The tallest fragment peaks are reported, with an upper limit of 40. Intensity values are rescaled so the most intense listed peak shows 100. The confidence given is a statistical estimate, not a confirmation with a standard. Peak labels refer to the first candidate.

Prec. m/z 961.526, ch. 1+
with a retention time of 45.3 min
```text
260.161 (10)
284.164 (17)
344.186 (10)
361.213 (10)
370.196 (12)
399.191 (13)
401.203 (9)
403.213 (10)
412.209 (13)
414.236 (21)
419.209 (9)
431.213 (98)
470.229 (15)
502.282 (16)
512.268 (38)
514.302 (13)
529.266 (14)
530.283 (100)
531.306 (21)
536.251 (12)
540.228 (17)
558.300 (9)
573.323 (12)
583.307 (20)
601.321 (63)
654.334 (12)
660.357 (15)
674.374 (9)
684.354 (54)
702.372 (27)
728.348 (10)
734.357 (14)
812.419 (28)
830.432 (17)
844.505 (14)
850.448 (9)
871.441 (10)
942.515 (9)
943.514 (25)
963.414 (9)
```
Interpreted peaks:
- 260.161: y2
- 361.213: y3
- 531.306: y5
- 660.357: y6
- 431.213: b4
- 530.283: b5
- 601.321: b6
- 702.372: b7
- 830.432: b8
- 414.236: y4-H2O
- 512.268: b5-H2O
- 583.307: b6-H2O
- 684.354: b7-H2O
- 812.419: b8-H2O
- 403.213: a4
- 502.282: a5
- 573.323: a6
- 674.374: a7
- 943.514: precursor-H2O
- 344.186: int TIE
- 401.203: int EVAT
Likeliest peptide: STIEVATQL
Assignment confidence: 99%
Could also be: none close
Mods: none
Chemical formula: C41H72N10O16
Explained intensity: 73%
Species: Homo sapiens
Precursor neutral mass: 960.519 Da

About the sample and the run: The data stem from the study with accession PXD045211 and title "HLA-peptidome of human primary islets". Sample species: Homo sapiens. Recorded for this sample: material: pancreatic islets; clinical group: non-diabetic donor; treatment: none (untreated); extract: HLA class I-bound peptides (W6/32 immunoprecipitation). Proteolytic digestion was not part of the sample preparation. For these measurements the instrument was timsTOF SCP.